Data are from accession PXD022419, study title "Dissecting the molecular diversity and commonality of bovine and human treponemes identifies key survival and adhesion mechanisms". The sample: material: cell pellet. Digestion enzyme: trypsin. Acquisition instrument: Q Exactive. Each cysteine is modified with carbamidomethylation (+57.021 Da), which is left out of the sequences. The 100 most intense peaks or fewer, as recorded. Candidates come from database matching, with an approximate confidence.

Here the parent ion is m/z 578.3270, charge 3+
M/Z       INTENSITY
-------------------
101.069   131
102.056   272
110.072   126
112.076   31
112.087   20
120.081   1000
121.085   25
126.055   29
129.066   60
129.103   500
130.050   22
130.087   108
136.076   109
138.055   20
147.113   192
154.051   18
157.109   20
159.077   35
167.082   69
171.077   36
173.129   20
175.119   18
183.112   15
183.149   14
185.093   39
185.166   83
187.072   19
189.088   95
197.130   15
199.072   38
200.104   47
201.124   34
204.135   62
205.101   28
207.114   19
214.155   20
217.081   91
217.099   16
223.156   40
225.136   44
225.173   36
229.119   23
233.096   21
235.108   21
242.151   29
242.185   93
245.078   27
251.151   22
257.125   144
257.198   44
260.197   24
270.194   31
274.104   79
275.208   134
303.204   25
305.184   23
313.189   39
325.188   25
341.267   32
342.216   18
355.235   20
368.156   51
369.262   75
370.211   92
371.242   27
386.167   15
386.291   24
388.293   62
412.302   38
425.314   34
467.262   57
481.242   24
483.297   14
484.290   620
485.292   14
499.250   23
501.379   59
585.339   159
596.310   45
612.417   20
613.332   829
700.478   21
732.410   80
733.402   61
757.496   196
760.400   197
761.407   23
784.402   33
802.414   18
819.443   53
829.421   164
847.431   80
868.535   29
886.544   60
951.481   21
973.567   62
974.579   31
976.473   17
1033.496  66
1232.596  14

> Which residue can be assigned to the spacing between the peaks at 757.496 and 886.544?
Here the gap is 129.048, a match for glutamate (E) with its residue mass of 129.043.

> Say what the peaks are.
147.113 = y1, 275.208 = y2, 388.293 = y3, 501.379 = y4, 700.478 = y6, 757.496 = y7, 886.544 = y8, 973.567 = y9, 270.194 = b2, 369.262 = b3, 484.290 = b4, 613.332 = b5, 760.400 = b6, 847.431 = b7, 976.473 = b8, 1033.496 = b9, 1232.596 = b11, 129.103 = y1-H2O, 130.087 = y1-NH3, 257.198 = y2-H2O, 868.535 = y8-H2O, 467.262 = b4-NH3, 596.310 = b5-NH3, 829.421 = b7-H2O, 341.267 = a3, 585.339 = a5, 732.410 = a6, 819.443 = a7, 129.066 = GA internal, 159.077 = EG-CO internal, 187.072 = EG internal, 189.088 = SE-CO internal, 199.072 = SE-H2O internal, 200.104 = AQ internal, 207.114 = FS-CO internal, 214.155 = QL-CO internal, 217.081 = SE internal, 217.099 = FS-H2O internal, 235.108 = FS internal, 242.151 = QL internal, 242.185 = LK internal, 245.078 = DE internal, 257.125 = GAQ internal, 274.104 = SEG internal, 313.189 = AQL internal, 355.235 = QLL internal, 370.211 = GAQL internal, 386.167 = EGAQ internal, 102.056 = immonium E, 112.087 = immonium R-NH3, 120.081 = immonium F, 121.085 = immonium F iso1, 485.292 = b4 iso1, 761.407 = b6 iso1

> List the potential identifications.
RLVDEFSEGAQLLKK, probability 0.99

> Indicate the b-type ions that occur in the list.
b2, b3, b4, b5, b6, b7, b8, b9 and b11.

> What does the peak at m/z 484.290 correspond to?
At m/z 484.290 the ion is b4, which denotes the first 4 residues (RLVD), charge 1+.

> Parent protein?
CobW C-terminal domain-containing protein (HMPREF9195_02029, A0AA87TE72, Treponema medium), residues 132 to 146.

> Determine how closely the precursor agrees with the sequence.
Theoretical m/z = 578.3246, thus error = +4.2 ppm.